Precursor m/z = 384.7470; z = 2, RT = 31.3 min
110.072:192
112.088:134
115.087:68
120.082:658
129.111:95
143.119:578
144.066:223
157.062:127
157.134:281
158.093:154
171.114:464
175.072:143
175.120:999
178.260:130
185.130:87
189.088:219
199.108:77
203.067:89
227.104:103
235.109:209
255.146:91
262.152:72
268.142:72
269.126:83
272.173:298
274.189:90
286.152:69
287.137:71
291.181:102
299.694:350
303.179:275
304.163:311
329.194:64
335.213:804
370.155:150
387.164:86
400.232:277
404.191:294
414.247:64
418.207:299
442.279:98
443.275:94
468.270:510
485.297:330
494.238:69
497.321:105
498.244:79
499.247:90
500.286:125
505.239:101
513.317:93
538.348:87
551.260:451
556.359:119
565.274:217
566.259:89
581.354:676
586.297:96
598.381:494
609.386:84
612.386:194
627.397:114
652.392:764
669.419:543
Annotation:
112.088 imm. R-NH3
143.119 a2
157.134 int(AL-CO)
158.093 y1-NH3
171.114 b2
175.120 y1
185.130 int(AL)
255.146 y2-NH3
272.173 y2
291.181 y5-NH3++
299.694 y5++
335.213 y6++
468.270 y4-NH3
485.297 y4
497.321 b5
581.354 y5-NH3
598.381 y5
652.392 y6-NH3
669.419 y6
Sequences that fit:
* VALGRPR, 65%
* another sequence or form, 35%
Measured neutral mass: 767.479 Da

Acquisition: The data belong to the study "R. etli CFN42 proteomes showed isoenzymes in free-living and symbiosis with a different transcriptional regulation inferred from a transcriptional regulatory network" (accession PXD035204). Species of origin: Rhizobium etli CFN 42. Experimental condition: strain: CFN42; material: bacteroids from root nodules; setting: symbiosis with Phaseolus vulgaris; time: 18 days post-inoculation. Proteolytic enzyme: trypsin. MS instrument: LTQ | fragmentation: HCD.